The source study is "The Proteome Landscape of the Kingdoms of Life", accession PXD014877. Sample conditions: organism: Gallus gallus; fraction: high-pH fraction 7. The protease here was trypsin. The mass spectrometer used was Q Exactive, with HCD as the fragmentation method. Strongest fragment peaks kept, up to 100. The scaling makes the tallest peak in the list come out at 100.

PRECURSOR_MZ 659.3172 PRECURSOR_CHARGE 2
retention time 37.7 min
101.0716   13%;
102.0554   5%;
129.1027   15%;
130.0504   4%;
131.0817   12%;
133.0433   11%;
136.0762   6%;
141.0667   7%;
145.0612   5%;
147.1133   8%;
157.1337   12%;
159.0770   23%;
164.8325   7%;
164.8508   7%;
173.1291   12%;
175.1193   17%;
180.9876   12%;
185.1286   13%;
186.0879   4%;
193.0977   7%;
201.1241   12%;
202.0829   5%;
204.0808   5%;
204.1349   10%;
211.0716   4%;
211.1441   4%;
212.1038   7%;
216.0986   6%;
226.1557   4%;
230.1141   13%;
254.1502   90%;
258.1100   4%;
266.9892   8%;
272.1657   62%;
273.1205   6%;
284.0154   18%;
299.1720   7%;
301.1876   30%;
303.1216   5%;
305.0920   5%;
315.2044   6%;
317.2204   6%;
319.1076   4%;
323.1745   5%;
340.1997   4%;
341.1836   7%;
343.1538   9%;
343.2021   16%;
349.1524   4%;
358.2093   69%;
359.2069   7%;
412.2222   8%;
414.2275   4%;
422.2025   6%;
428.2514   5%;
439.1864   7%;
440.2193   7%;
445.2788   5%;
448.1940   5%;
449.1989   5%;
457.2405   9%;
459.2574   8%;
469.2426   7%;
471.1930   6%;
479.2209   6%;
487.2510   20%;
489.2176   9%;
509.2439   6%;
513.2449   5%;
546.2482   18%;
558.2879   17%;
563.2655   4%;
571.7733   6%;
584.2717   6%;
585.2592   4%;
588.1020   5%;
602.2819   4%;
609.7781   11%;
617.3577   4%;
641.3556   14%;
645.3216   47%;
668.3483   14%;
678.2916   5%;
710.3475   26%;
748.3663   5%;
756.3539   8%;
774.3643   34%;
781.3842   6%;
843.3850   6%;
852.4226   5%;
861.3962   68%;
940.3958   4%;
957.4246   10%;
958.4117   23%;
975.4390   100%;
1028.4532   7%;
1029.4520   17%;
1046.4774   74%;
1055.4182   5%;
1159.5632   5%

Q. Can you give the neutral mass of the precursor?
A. A neutral mass of 1316.620 Da follows from (m/z − 1.00728) × 2.

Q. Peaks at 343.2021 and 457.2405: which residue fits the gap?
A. The peaks are 114.0384 apart, matching asparagine (N) with residue mass 114.0429.

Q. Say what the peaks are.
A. [(147.1133, "y1"), (204.1349, "y2"), (301.1876, "y3"), (358.2093, "y4"), (487.2510, "y5"), (558.2879, "y6"), (645.3216, "y7"), (774.3643, "y8"), (861.3962, "y9"), (975.4390, "y10"), (1046.4774, "y11"), (1159.5632, "y12"), (159.0770, "b2"), (343.2021, "b4"), (457.2405, "b5"), (129.1027, "y1-H2O"), (340.1997, "y4-H2O"), (341.1836, "y4-NH3"), (469.2426, "y5-H2O"), (756.3539, "y8-H2O"), (843.3850, "y9-H2O"), (957.4246, "y10-H2O"), (958.4117, "y10-NH3"), (479.2209, "y10-H2O++"), (1029.4520, "y11-NH3"), (571.7733, "y12-NH3++"), (141.0667, "b2-H2O"), (254.1502, "b3-H2O"), (440.2193, "b5-NH3"), (131.0817, "a2"), (315.2044, "a4"), (157.1337, "internal LA-CO"), (173.1291, "internal SL-CO"), (185.1286, "internal LA"), (186.0879, "internal AN"), (201.1241, "internal SL"), (202.0829, "internal NS"), (212.1038, "internal GPG"), (258.1100, "internal AEG"), (273.1205, "internal ANS"), (299.1720, "internal LAN"), (102.0554, "Imm-E")]

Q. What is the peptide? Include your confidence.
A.
1. ASLANSESAEGPGK, 99%

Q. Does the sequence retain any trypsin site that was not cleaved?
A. Zero missed sites.

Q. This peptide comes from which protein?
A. Proline rich coiled-coil 2B (PRRC2B, A0A8V1AFE0, Gallus gallus), residues 1487 to 1500.